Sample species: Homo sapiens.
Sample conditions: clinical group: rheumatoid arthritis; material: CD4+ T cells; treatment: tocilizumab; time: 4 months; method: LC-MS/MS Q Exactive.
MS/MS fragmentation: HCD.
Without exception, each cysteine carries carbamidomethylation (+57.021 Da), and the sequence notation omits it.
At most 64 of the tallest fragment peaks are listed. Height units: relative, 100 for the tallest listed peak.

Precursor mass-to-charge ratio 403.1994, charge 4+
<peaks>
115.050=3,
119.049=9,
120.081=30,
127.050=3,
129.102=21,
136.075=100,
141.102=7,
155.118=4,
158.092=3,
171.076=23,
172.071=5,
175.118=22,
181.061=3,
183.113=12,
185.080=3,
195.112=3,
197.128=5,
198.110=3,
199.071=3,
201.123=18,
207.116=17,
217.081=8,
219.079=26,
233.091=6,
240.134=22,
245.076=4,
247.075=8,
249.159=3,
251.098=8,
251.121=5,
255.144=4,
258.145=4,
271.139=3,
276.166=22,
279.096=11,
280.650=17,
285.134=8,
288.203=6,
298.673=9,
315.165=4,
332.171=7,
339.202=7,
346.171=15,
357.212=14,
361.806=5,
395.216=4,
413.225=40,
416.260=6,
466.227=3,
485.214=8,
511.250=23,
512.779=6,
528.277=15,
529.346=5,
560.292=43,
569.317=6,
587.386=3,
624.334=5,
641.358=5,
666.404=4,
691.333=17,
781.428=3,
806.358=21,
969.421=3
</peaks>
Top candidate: KEVGNLYDMFHTR, almost certain, 99%
Modified residues: none | Molecular formula: C71H108N20O21S | Protein match: Deoxynucleoside triphosphate triphosphohydrolase SAMHD1 (SAMHD1, Q9Y3Z3) | Taxon: Homo sapiens | Residues whose order the peaks leave open: K1-E2, G4-N5
Fragment assignments: 136.08 imm. Y; 560.29 y4; 413.23 y3; 120.08 imm. F; 219.08 internal-DM-CO; 511.25 b5-NH3; 240.13 b2-H2O; 175.12 y1; 276.17 y2; 806.36 y6; 280.65 y4²⁺; 691.33 y5; 207.12 y3²⁺; 528.28 b5; 346.17 y5²⁺; 357.21 b3; 279.10 internal-YD; 485.21 y7²⁺; 285.13 internal-FH; 247.08 internal-DM; 339.20 b3-H2O; 172.07 internal-GN; 624.33 b6-NH3; 641.36 b6; 258.15 b2; 395.22 y3-H2O; 969.42 y7; 271.14 internal-VGN; 198.11 y3-H2O²⁺; 158.09 y1-NH3